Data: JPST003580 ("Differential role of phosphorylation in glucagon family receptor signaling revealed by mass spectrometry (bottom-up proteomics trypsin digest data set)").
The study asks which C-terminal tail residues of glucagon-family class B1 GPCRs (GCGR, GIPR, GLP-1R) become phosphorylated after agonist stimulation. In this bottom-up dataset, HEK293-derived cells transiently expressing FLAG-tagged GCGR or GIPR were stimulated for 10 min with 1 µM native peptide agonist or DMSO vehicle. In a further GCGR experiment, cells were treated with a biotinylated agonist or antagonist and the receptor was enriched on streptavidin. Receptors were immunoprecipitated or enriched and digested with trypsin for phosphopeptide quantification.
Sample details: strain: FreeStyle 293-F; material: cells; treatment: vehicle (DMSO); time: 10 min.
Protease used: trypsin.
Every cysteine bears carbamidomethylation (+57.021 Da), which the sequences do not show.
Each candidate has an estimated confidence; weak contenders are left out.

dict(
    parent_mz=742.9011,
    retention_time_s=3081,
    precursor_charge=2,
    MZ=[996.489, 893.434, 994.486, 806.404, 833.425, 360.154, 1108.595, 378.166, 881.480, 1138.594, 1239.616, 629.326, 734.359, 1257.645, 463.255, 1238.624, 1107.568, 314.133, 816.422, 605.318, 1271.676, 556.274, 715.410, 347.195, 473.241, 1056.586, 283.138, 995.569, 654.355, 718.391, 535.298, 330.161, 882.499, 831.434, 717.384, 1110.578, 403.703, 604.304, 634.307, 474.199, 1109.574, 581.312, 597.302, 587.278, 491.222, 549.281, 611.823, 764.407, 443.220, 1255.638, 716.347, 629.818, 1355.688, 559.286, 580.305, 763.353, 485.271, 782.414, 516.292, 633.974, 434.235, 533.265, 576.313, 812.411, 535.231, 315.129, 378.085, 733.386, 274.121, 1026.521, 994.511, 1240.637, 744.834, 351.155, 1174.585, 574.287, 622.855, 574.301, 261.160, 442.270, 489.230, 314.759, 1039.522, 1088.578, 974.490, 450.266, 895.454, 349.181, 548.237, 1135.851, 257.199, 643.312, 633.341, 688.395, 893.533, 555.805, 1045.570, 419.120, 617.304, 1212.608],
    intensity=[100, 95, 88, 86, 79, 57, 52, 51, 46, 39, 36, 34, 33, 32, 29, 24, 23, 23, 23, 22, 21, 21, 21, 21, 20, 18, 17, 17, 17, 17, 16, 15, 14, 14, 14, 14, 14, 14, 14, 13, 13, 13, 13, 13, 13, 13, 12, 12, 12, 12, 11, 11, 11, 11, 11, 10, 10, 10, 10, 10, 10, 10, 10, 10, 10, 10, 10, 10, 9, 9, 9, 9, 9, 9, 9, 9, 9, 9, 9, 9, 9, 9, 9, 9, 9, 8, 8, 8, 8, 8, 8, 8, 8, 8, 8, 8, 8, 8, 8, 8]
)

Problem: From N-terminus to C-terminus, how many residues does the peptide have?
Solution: Residue count: 14.

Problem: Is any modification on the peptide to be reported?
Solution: None to report.

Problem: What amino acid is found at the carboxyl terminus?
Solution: It is leucine or isoleucine (L/I).

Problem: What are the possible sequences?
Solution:
- AAAYNLVQHGITNL [near certain]

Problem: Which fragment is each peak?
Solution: y3-17 (330.161), y3 (347.195), y4-18 (442.270), b5-17 (474.199), b5 (491.222), a6 (576.313), b6-17 (587.278), b6 (604.304), b12-17(2+) (611.823), y6 (654.355), y7-18 (764.407), y7 (782.414), b8 (831.434), y8 (881.480), y10 (1108.595), b11 (1138.594), y11 (1271.676)

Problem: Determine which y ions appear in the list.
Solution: y3, y6, y7, y8, y10 and y11.